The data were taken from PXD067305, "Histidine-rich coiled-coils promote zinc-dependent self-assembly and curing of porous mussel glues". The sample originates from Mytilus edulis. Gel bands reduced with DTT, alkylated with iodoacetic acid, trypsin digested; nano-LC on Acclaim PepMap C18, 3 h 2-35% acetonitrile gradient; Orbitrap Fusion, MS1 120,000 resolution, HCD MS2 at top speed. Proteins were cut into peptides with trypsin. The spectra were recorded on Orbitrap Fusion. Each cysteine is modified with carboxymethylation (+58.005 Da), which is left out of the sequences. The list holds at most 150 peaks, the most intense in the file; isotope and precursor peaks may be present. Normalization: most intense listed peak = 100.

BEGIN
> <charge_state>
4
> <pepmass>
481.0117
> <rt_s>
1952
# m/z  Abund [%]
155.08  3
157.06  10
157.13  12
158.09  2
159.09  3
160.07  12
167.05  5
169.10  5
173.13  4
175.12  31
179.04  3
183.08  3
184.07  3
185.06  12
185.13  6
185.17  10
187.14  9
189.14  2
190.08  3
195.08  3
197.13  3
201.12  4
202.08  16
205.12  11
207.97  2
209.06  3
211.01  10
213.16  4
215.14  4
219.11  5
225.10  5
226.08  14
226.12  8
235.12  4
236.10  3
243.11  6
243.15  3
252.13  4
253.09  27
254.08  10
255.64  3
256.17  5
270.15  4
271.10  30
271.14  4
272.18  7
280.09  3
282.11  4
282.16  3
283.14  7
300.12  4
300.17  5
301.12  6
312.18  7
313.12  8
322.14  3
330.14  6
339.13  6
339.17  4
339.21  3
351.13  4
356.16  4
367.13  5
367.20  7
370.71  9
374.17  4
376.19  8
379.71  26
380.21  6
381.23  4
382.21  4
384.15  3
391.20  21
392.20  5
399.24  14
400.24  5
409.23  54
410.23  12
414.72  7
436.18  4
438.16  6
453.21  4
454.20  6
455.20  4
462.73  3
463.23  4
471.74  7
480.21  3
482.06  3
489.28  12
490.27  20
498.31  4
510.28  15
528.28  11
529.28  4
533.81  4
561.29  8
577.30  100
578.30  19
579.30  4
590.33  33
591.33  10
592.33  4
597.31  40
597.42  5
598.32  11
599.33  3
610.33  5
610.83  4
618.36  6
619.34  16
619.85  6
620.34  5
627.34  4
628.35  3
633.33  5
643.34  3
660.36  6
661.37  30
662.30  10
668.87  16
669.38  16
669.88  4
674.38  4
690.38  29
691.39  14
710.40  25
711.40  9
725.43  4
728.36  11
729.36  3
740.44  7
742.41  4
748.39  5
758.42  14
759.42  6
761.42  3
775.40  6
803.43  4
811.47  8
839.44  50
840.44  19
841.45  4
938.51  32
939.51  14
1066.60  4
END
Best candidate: SNQAALVGNKVEISTPHR
Match probability: 99%
Next best: none
Modifications: none
Formula: C81H137N27O27
Calculated mass: 1920.0177 Da
Error: -0.0 ppm
Share of listed intensity explained: 37%
Precursor neutral mass: 1920.018 Da
Stretches of unproven order: S1-N2, A4-L6, G8-N9
Annotated peaks: y3 = 409.23 | y7 = 839.44 | y5 = 597.31 | y8 = 938.51 | y1 = 175.12 | y6 = 710.40 | y7 13C = 840.44 | b2 = 202.08 | y12^2 13C = 669.38 | y12^2 = 668.87 | y11^2 = 619.34 | y4 = 510.28 | internal VGNK = 399.24 | y8 13C = 939.51 | b2-17 = 185.06 | y3 13C = 410.23 | y3^2 = 205.12 | y5 13C = 598.32 | y6 13C = 711.40 | b3-17 = 313.12 | y2 = 312.18 | b3 = 330.14 | y11^2 13C = 619.85 | y12-17^2 = 660.36 | b5-18 = 454.20 | internal VGNK 13C = 400.24 | internal AAL = 256.17 | y3-17 = 392.20 | y11^2 13C2 = 620.34 | y11-18^2 = 610.33 | internal GNK = 300.17 | y7 13C2 = 841.45 | y9^2 = 533.81 | b5-17 = 455.20 | y9 = 1066.60 | y11-18^2 13C = 610.83 | b4-17 = 384.15 | b2-18 = 184.07 | y4^2 = 255.64 | y1-17 = 158.09